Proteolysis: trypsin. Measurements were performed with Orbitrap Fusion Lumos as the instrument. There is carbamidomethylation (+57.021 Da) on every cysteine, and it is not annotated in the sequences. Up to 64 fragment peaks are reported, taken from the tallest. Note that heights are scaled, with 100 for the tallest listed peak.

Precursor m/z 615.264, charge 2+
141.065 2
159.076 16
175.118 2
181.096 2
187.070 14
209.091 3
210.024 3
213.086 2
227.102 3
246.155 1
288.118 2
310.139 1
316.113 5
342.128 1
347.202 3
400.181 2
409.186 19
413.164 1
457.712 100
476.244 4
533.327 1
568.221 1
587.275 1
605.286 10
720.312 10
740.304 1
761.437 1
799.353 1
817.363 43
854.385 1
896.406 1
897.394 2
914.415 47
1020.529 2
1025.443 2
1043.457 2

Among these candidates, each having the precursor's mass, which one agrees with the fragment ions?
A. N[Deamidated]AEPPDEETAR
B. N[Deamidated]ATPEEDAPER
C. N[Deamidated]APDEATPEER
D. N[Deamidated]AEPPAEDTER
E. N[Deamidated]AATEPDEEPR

Choice A (N[Deamidated]AEPPDEETAR). Totals of matched b and y ions: 14 for A, 5 for B, 3 for C, 10 for D and 3 for E.

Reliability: confident, 98%
What each peak is: a2 159.076 | y1 175.118 | b2 187.070 | internal-EP-H2O 209.091 | internal-PD 213.086 | internal-EP 227.102 | y2 246.155 | a3 288.118 | internal-PPD 310.139 | b3 316.113 | internal-PDE 342.128 | y3 347.202 | y7-H2O^2 400.181 | y7^2 409.186 | b4 413.164 | y8^2 457.712 | y4 476.244 | internal-PPDEE 568.221 | y5-H2O 587.275 | y5 605.286 | y6 720.312 | y7-H2O 799.353 | y7 817.363 | y8-H2O 896.406 | y8-NH3 897.394 | y8 914.415 | y9-H2O 1025.443 | y9 1043.457